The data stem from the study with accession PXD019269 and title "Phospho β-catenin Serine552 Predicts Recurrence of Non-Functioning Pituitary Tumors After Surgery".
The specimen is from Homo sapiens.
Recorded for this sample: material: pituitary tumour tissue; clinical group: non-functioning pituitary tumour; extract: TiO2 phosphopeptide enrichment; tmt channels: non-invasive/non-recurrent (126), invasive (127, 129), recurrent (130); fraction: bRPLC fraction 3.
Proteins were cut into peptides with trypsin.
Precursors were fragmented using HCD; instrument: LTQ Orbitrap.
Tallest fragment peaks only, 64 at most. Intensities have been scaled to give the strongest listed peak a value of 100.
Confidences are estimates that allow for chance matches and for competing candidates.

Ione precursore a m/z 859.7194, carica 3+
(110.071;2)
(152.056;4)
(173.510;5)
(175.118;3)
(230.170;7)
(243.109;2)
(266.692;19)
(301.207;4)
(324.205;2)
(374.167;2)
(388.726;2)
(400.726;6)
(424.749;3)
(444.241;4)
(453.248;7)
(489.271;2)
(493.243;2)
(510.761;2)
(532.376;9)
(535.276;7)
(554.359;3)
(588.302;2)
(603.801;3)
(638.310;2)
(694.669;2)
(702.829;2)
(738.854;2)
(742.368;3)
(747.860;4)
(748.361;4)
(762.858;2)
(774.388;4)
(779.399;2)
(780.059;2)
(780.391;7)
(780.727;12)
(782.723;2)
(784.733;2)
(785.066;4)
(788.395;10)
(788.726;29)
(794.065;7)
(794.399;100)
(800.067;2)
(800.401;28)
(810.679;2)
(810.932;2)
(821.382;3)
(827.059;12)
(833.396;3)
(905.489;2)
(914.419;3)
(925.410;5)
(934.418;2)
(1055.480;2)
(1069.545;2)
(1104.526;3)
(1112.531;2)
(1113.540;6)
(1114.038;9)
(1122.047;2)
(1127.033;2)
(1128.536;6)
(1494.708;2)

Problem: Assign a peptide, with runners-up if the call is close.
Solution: (+229.16)-APRPQS(+79.97)EES(+79.97)WDEEDK(+229.16)R, 99%

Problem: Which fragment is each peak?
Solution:
- 266.692: y2++
- 827.059: precursor-H3PO4+++
- 532.376: y2
- 453.248: y5++
- 230.170: whole tag
- 301.207: b1
- 444.241: y5-H2O++
- 603.801: y7++
- 424.749: b6-H3PO4++
- 554.359: b3
- 175.118: y1
- 388.726: y4++
- 905.489: y5
- 638.310: y8-H3PO4++
- 702.829: y9-H3PO4++
- 510.761: y6++
- 324.205: y3++
- 489.271: b7-H3PO4++